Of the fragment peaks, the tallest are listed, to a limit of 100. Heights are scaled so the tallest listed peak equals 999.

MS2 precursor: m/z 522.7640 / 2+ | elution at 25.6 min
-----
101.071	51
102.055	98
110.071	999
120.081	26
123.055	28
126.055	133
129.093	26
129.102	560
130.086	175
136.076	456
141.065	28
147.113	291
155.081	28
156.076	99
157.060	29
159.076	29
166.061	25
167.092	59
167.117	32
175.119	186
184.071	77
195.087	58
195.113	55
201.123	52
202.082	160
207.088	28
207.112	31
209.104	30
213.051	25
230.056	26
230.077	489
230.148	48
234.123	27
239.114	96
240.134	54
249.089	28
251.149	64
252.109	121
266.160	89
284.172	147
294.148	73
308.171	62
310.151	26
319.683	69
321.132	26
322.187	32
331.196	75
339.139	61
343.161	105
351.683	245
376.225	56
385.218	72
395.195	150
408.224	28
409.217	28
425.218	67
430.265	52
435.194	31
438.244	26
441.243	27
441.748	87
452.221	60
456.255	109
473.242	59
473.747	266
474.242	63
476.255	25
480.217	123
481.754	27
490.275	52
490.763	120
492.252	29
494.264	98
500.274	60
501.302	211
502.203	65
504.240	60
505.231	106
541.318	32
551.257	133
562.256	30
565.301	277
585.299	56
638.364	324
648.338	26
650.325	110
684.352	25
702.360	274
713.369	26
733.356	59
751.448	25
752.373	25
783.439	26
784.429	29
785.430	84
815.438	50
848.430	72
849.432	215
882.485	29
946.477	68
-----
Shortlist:
#1 NDIHAVTM(+15.99)K (90%)
PTMs: oxidation on M8
Molecular formula: C43H73N13O15S
Theoretical neutral mass: 1043.5070 Da
Bonds covered: 7 of 8
Protein: BolA/YrbA family protein (VC_2515, Q9KP61)
Location: 60-68
Taxon: Vibrio cholerae
Fragment assignments: 110.071 (imm(H)), 129.102 (y1-H2O), 230.077 (b2), 638.364 (y6-CH4SO), 147.113 (y1), 565.301 (y5), 702.360 (y6), 351.683 (y6++), 501.302 (y5-CH4SO), 130.086 (y1-NH3), 202.082 (a2), 395.195 (y3), 551.257 (b5), 480.217 (b4), 490.763 (parent-CH4SO++), 650.325 (b6), 343.161 (b3), 494.264 (y4), 331.196 (y3-CH4SO), 294.148 (y2), 319.683 (y6-CH4SO++), 308.171 (int. HAV), 452.221 (a4), 733.356 (b7-H2O), 376.225 (y7-CH4SO++), 430.265 (y4-CH4SO), 815.438 (y7), 230.148 (y2-CH4SO), 322.187 (int. IHA), 409.217 (int. HAVT), 408.224 (y7++), 476.255 (y4-H2O), 751.448 (y7-CH4SO), 213.051 (b2-NH3), 684.352 (y6-H2O)

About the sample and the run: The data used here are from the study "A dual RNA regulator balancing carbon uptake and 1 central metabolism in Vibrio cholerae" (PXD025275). Derived from Vibrio cholerae O1 biovar El Tor str. N16961. Recorded for this sample: material: cell lysate immunoprecipitate; genotype: wild type with SPA-tagged vcdP over-expression plasmid; treatment: anti-FLAG pull-down; medium: LB; time: mid-log phase. The protease here was trypsin. The instrument was Q Exactive Plus, and the fragmentation method was HCD.